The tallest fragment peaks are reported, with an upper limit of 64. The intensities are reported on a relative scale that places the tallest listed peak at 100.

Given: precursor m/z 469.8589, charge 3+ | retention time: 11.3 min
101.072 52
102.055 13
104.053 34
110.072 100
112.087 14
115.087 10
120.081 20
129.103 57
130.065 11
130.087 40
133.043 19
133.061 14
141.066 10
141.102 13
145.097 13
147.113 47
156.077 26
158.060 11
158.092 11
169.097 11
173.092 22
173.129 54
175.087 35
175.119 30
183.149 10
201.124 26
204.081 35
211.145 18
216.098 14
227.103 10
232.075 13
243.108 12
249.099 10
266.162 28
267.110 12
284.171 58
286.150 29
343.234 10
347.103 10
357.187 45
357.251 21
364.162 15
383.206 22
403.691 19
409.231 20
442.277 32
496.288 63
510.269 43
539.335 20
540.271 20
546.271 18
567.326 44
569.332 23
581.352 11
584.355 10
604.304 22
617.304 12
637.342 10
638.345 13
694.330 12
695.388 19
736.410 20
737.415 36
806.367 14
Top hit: C[Carbamidomethyl]ADQGGSDAFDHK (very strong)
Calculated monoisotopic mass: 1406.5521 Da | Mass error: +2.0 ppm | Matched intensity: 34% | Cleavages seen: 6 of 12 | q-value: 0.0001 | Precursor neutral mass: 1406.555 Da | Stretches of unproven order: C1-A2, Q4-D8, F10-D11
Annotated peaks: 101.072 imm Q | 110.072 imm H | 120.081 imm F | 129.103 y1-18 | 130.087 y1-17 | 133.043 a1 | 147.113 y1 | 204.081 a2 | 232.075 b2 | 243.108 internal QGG | 266.162 y2-18 | 284.171 y2 | 347.103 b3 | 546.271 y4 | 617.304 y5

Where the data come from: Protein digestion was performed with trypsin. Precursor fragmentation: HCD.